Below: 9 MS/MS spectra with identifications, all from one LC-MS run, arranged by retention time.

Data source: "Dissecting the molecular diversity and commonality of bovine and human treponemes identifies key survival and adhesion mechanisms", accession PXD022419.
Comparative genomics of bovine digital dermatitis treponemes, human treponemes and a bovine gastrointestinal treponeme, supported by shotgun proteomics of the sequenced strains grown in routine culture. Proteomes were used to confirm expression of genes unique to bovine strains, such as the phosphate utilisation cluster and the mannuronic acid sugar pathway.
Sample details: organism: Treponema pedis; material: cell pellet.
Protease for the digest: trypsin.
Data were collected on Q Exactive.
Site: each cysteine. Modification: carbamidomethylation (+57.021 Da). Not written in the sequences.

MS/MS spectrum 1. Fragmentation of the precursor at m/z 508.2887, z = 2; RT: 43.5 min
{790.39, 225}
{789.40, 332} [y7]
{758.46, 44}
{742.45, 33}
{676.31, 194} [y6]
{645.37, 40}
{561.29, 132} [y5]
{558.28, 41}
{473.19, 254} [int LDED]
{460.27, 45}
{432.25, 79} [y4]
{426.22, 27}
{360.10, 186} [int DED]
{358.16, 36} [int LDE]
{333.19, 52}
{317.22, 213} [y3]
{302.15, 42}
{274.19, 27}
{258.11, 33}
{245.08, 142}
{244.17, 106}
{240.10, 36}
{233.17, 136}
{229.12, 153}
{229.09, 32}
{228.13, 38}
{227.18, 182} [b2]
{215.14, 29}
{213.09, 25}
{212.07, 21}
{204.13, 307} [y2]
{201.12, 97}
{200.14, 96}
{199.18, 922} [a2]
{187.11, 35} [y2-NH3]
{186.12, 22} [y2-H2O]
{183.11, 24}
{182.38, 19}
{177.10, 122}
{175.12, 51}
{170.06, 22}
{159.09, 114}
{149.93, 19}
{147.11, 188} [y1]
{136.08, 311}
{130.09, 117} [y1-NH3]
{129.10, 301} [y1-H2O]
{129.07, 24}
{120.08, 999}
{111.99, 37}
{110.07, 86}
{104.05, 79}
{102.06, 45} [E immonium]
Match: LILDEDLGK, probability 99%
Precursor mass error: +3.1 ppm
Cleavages seen: 7 of 8

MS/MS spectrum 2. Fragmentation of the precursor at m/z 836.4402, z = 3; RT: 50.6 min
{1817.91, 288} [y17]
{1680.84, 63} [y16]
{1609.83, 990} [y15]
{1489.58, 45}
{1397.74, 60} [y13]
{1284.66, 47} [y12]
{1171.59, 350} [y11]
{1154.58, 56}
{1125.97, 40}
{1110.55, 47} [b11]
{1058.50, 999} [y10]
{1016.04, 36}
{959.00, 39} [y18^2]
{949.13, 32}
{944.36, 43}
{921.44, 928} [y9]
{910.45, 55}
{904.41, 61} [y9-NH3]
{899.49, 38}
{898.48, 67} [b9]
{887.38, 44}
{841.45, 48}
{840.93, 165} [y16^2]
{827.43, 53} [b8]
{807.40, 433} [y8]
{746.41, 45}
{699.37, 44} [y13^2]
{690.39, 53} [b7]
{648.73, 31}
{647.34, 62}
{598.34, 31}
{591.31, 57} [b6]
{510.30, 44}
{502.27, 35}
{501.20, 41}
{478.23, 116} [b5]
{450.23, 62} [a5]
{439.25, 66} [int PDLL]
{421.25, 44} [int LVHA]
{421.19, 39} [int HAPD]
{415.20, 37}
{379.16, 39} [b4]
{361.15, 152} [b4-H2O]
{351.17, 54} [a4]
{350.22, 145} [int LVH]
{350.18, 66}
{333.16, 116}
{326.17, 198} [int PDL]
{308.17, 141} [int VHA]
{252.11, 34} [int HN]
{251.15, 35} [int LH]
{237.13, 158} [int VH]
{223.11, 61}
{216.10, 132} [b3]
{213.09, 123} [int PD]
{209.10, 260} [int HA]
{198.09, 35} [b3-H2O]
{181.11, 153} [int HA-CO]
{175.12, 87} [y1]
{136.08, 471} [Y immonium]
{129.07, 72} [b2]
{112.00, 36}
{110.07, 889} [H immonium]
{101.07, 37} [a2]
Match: GASYVLVHAPDLLLHNGSTQTGTR, probability 99%
Precursor mass error: +2.4 ppm
Cleavages seen: 15 of 23

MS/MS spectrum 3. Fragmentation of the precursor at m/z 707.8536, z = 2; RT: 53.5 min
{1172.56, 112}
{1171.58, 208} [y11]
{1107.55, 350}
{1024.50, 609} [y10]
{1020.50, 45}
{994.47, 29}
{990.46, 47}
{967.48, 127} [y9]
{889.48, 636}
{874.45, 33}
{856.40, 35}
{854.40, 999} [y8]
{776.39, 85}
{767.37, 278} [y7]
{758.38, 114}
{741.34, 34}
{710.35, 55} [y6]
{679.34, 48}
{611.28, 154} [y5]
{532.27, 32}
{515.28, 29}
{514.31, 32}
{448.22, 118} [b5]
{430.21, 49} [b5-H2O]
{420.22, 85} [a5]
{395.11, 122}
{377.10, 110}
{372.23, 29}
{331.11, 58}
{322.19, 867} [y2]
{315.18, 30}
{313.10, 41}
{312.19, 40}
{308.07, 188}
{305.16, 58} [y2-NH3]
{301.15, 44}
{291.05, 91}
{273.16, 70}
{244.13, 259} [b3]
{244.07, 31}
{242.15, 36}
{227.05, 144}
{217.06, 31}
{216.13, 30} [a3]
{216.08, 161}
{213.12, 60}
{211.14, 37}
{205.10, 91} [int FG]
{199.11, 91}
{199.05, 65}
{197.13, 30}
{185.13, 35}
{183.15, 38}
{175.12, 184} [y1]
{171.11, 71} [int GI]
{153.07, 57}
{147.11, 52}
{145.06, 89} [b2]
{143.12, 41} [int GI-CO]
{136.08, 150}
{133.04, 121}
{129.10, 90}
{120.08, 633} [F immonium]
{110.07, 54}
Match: SGVFGISGVSSDFR, probability 99%
Precursor mass error: +2.7 ppm
Cleavages seen: 10 of 13
Another precursor seems to contribute: CM[Oxidation]SMPLFREDL (2+), giving 308.07 = b2, 395.11 = b3, 532.27 = y4, 889.48 = y7, 1107.55 = y9

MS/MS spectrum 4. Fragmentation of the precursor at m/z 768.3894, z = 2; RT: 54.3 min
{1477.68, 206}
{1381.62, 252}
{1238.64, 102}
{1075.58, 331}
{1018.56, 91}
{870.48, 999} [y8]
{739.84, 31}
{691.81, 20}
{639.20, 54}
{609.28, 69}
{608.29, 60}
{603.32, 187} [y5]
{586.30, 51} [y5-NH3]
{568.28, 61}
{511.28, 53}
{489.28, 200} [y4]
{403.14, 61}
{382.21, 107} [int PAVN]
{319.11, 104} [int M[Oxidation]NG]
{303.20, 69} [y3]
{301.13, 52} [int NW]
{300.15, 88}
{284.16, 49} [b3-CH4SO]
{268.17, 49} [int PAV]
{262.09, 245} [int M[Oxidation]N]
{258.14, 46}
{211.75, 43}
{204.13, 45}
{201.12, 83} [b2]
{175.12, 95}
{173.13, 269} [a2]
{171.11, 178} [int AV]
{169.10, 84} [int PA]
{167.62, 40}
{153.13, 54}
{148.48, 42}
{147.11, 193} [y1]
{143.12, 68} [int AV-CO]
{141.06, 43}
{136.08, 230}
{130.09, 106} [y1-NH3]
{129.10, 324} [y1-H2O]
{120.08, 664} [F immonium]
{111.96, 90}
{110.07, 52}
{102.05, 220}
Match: SLM[Oxidation]NGFPAVNWGVK, probability 90%
Precursor mass error: +2.6 ppm
Cleavages seen: 6 of 13

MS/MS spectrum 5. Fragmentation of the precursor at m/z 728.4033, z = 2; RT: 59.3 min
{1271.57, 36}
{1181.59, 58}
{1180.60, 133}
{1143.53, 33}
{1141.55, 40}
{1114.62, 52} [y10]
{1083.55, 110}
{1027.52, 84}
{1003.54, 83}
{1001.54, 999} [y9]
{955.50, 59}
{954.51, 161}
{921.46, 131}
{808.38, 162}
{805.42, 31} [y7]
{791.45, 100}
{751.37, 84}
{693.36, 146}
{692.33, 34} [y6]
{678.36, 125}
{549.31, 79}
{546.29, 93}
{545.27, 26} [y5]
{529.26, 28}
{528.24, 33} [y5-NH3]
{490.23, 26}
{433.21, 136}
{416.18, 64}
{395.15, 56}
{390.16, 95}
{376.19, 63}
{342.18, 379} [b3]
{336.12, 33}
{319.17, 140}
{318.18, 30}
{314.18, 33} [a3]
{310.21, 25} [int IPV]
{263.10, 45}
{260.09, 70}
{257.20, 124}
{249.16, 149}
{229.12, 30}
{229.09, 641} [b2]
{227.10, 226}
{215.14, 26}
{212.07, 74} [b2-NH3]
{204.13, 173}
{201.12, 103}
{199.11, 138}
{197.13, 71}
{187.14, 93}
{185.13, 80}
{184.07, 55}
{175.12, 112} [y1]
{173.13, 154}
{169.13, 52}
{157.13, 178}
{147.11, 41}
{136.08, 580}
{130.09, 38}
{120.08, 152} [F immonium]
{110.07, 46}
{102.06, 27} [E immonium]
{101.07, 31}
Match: NNLIPVIFPEGSR, probability 99%
Precursor mass error: +2.7 ppm
Cleavages seen: 7 of 12
Another precursor seems to contribute: YLPEYIEFINR (2+), giving 549.31 = y4, 678.36 = y5, 791.45 = y6, 954.51 = y7, 1083.55 = y8, 1180.60 = y9

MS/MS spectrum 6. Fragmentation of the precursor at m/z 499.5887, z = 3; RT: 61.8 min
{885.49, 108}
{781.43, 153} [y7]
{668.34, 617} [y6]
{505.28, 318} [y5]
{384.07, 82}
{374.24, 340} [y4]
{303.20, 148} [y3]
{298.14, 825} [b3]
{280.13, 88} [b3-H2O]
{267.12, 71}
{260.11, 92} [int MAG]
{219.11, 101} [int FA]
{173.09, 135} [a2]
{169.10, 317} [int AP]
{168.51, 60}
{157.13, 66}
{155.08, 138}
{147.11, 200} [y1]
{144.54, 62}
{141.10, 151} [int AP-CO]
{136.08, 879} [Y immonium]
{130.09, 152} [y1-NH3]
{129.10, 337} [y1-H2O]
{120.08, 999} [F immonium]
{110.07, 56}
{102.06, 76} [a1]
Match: EAPAEFALYMAGVK, probability 99%
Precursor mass error: +4.1 ppm
Cleavages seen: 7 of 13

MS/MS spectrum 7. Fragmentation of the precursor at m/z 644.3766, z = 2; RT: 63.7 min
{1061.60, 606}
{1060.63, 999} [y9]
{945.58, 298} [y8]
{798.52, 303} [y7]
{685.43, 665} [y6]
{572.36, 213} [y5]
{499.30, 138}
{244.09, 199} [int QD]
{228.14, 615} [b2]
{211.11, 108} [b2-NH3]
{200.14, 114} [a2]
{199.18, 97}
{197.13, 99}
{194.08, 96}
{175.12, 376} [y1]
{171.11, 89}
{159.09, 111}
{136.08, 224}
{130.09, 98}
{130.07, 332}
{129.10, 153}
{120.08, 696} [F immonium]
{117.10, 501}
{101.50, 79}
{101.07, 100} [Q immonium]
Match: VQDFLLNVLAR, probability 99%
Precursor mass error: +3.1 ppm
Cleavages seen: 6 of 10

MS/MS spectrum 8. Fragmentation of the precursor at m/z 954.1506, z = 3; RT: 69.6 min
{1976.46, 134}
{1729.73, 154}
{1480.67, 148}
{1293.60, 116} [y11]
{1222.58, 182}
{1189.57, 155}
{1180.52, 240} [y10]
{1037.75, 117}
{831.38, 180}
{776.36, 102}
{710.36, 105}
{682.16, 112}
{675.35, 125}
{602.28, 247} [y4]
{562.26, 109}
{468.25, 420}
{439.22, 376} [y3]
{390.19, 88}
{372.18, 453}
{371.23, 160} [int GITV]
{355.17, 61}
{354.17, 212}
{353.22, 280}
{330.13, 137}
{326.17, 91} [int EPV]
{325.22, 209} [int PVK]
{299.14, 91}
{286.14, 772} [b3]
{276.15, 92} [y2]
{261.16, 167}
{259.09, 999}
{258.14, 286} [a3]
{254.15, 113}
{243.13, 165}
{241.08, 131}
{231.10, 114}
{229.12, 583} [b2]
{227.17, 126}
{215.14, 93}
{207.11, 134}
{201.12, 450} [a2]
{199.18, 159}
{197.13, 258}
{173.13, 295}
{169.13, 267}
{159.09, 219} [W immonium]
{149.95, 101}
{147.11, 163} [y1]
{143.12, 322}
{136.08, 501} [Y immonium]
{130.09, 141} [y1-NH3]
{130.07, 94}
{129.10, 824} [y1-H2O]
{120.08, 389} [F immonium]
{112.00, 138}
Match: LDGITVIEPVKSEWIDSFSAAYYEK, probability 90%
Precursor mass error: +2.8 ppm
Cleavages seen: 8 of 24

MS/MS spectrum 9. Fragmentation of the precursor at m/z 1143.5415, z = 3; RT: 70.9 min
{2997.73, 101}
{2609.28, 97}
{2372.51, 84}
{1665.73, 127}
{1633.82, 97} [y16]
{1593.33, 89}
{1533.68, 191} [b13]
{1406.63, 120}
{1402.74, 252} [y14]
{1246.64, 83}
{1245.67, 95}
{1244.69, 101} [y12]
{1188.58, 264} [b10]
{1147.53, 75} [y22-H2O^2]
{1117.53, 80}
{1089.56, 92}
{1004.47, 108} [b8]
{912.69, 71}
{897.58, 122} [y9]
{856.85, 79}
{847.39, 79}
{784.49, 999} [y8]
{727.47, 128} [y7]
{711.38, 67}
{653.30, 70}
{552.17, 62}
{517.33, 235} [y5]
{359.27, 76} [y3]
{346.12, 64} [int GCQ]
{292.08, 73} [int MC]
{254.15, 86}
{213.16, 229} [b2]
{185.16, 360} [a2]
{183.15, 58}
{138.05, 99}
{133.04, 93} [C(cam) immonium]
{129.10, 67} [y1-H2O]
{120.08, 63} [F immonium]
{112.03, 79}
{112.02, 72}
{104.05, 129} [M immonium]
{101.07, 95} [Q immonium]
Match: VLFDEEDRLAGCQMMCASATDMIGPIGTLVK, probability 90%
Precursor mass error: +2.1 ppm
Cleavages seen: 12 of 30